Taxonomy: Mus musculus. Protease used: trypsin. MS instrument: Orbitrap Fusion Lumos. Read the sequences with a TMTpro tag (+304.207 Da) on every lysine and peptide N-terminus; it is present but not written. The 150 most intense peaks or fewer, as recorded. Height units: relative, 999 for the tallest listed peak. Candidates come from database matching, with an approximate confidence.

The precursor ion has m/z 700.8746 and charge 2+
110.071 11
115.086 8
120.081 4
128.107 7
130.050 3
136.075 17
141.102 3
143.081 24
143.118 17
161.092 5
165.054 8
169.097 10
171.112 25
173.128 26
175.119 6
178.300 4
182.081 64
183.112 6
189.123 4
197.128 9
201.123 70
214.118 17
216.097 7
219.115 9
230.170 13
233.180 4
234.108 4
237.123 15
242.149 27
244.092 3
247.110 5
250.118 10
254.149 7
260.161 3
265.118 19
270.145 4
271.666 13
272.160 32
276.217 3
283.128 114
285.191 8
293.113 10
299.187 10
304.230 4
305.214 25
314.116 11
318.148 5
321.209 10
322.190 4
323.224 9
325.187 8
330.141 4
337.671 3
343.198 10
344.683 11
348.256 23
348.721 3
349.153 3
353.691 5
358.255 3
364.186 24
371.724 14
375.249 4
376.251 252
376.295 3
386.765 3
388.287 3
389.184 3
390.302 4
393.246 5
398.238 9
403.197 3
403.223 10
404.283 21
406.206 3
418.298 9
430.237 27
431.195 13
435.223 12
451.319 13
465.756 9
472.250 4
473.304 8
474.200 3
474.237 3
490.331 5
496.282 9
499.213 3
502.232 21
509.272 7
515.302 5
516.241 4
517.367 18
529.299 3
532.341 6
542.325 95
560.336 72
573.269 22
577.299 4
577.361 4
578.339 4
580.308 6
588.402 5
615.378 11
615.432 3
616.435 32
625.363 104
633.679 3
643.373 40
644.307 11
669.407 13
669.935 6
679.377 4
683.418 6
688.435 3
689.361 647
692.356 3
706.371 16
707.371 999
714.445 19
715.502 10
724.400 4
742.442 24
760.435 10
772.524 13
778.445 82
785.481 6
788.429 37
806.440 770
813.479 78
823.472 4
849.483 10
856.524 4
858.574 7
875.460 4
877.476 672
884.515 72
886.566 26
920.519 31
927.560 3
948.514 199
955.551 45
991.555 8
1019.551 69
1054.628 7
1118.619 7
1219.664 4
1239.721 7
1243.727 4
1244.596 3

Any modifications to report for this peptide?
Yes - oxidation on M4.

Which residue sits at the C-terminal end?
Residue: tyrosine (Y).

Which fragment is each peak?
y1 +Y = 182.081; y2 +T = 283.128; b1 +A = 376.251; b2 +P = 473.304; b3 +S = 560.336; b4 +M[+15.9949] = 707.371; b5 +V = 806.440; b6 +A = 877.476; b7 +A = 948.514; b8 +A = 1019.551; b9 +V = 1118.619; b10 +T = 1219.664; y2-H2O = 265.118; y3-H2O = 364.186; y4-H2O = 435.223; y6-H2O = 577.299; b3-H2O = 542.325; b4-CH4SO = 643.373; b4-H2O = 689.361; b5-CH4SO = 742.442; b5-H2O = 788.429; b6-CH4SO = 813.479; b7-CH4SO = 884.515; b8-CH4SO = 955.551; b9-CH4SO = 1054.628; a1 = 348.256; a3 = 532.341; a4 = 679.377; a5 = 778.445; a6 = 849.483; a7 = 920.519; a8 = 991.555; parent-NH3²⁺ = 692.356; internal-AA-CO = 115.086; internal-AA = 143.081; internal-VA-CO = 143.118; internal-VA = 171.112; internal-VT-CO = 173.128; internal-VT-H2O = 183.112; internal-VT = 201.123; internal-AAA = 214.118; internal-M[+15.9949]V-CO = 219.115; internal-VAA = 242.149; internal-M[+15.9949]V = 247.110; internal-AVT-H2O = 254.149; internal-AVT = 272.160; internal-M[+15.9949]VA = 318.148; internal-AAVT = 343.198; internal-M[+15.9949]VAA = 389.184; internal-PSM[+15.9949]V = 431.195; internal-PSM[+15.9949]VA = 502.232; internal-PSM[+15.9949]VAA = 573.269; imm. Y = 136.075; whole tag = 305.214

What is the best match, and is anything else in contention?
APSM[+15.9949]VAAAVTY [0.99]

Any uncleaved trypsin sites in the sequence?
No, none.